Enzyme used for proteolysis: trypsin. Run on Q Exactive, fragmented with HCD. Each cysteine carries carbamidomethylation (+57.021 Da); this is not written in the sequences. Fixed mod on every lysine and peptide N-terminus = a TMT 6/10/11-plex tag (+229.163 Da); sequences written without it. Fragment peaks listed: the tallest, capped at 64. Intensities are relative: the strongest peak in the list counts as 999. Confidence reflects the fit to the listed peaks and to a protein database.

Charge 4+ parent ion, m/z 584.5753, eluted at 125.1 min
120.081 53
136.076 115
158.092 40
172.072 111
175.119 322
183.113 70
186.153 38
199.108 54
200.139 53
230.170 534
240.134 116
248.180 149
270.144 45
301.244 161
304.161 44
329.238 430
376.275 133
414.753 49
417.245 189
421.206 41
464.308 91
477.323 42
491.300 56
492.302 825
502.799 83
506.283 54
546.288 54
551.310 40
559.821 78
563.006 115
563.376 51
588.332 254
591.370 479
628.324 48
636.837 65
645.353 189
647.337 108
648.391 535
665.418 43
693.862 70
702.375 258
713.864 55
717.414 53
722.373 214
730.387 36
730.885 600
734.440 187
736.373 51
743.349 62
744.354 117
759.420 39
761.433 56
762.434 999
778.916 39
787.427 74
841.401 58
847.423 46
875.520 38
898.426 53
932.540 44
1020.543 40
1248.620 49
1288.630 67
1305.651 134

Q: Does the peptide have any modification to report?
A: No, there is none to report.

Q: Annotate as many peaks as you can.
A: 175.119 is y(1) | 304.161 is y(2) | 417.245 is y(3) | 546.288 is y(4) | 647.337 is y(5) | 502.799 is y(6)^2 | 559.821 is y(7)^2 | 588.332 is y(8)^2 | 645.353 is y(9)^2 | 702.375 is y(10)^2 | 730.885 is y(11)^2 | 787.427 is y(12)^2 | 329.238 is b(1) | 492.302 is b(2) | 591.370 is b(3) | 648.391 is b(4) | 762.434 is b(5) | 875.520 is b(6) | 932.540 is b(7) | 158.092 is y(1)-NH3 | 551.310 is y(7)-NH3^2 | 636.837 is y(9)-NH3^2 | 693.862 is y(10)-NH3^2 | 722.373 is y(11)-NH3^2 | 778.916 is y(12)-NH3^2 | 301.244 is a(1) | 464.308 is a(2) | 563.376 is a(3) | 734.440 is a(5) | 172.072 is internal GN | 136.076 is imm Y | 230.170 is intact tag

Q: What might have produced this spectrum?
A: {"VYVGNLGNNGNKTELER": "99%"}

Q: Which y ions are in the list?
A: y1, y2, y3, y4, y5, y6, y7, y8, y9, y10, y11 and y12.